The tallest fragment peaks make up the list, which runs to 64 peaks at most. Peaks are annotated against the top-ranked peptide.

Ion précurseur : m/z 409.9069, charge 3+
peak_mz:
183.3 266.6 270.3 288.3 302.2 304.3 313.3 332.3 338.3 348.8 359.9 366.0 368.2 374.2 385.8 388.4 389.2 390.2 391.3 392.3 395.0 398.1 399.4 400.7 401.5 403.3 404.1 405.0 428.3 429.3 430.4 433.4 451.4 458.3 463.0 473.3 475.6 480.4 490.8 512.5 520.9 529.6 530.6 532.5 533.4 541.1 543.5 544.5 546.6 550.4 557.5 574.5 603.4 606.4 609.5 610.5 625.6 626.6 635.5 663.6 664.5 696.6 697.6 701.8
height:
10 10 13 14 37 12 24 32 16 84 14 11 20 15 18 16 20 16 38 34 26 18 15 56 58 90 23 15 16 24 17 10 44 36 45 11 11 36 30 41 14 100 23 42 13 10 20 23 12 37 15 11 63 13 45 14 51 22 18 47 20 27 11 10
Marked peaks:
y2	304.3
y3	403.3
y4	532.5
y5	603.4
y5^2	302.2
b2	270.3
b3	399.4
b4	512.5
b5	625.6
b5^2	313.3
b6	696.6
b6^2	348.8
b8^2	463.0
y4 M+1	533.4
b5 M+1	626.6
b6 M+1	697.6
Peptide: RLELLAEVER - secure
Chemical formula: C53H94N16O17; Matched intensity: 34%; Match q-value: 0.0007; Observed mass: 1226.699 Da; Stretches of unproven order: R1-L2, E9-R10

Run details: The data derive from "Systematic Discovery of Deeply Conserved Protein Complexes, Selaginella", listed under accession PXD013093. Organism of origin: Selaginella moellendorffii. Sample details: run type: fraction series; material: green tissue; extract: native protein extract, size exclusion chromatography; fraction: SEC fraction 12. Cleaved with trypsin. MS used: Orbitrap Fusion Lumos. The fragment scans are low resolution (about ±0.5 m/z).